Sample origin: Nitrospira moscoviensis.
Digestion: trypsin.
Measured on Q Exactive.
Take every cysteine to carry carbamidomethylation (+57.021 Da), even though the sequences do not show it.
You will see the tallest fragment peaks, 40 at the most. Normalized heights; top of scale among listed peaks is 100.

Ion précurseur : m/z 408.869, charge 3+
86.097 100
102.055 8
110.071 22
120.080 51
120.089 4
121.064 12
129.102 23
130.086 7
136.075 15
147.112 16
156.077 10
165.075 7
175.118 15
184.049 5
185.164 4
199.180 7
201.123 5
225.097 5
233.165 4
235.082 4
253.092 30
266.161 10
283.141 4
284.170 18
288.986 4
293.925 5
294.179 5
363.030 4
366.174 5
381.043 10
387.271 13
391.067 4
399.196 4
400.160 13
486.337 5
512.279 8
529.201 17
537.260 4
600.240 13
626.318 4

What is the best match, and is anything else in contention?
DHFEAILDHK (99%)

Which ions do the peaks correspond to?
86.097 (imm L/I), 120.080 (imm F), 253.092 (b(2)), 129.102 (y(1)-H2O), 110.071 (imm H), 284.170 (y(2)), 529.201 (b(4)), 147.112 (y(1)), 400.160 (b(3)), 600.240 (b(5)), 266.161 (y(2)-H2O), 102.055 (imm E), 512.279 (y(4)), 130.086 (y(1)-NH3), 366.174 (int. LDH), 225.097 (a(2)), 399.196 (y(3)), 235.082 (b(2)-H2O)

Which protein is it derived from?
Pyruvate, phosphate dikinase (ppdK, A0A0K2GF53), residues 155 to 164.